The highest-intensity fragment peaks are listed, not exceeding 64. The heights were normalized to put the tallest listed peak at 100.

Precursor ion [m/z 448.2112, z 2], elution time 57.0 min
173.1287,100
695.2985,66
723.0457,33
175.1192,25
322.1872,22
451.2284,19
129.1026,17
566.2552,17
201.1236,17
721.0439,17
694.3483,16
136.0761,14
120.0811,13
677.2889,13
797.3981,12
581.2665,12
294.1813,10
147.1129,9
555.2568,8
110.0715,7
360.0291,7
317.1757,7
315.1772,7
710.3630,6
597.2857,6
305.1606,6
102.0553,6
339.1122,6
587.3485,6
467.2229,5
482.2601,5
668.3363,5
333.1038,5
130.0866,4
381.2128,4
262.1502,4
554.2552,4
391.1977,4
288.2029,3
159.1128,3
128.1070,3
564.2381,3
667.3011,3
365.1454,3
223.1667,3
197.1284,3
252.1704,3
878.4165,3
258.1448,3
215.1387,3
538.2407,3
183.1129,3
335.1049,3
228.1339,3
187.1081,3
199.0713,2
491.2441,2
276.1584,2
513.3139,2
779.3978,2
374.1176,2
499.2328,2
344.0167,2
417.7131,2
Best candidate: SIEDEFR
Chance of being right: 99%
Modifications: none | Elemental formula: C38H58N10O15 | Monoisotopic mass: 894.4083 Da | Bond coverage: 5 of 6 | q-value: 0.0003 | Source protein: Mesencephalic astrocyte-derived neurotrophic factor homolog (g.10244, A0A1B6GB35) | Protein positions: 54-60 | Observed mass: 894.408 Da
Fragment matches: E immonium = 102.0553 | F immonium = 120.0811 | a2 = 173.1287 | y1 = 175.1192 | b2-H2O = 183.1129 | b2 = 201.1236 | y2-NH3 = 305.1606 | y2 = 322.1872 | int(EDE) = 374.1176 | y3 = 451.2284 | y4 = 566.2552 | y5-H2O = 677.2889 | y5 = 695.2985

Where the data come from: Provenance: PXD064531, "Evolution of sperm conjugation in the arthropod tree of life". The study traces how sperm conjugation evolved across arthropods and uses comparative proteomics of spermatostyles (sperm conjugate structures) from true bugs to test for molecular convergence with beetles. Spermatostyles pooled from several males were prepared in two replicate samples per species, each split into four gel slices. The proteins underwent trypsin digestion. MS/MS acquired on Orbitrap Fusion Lumos.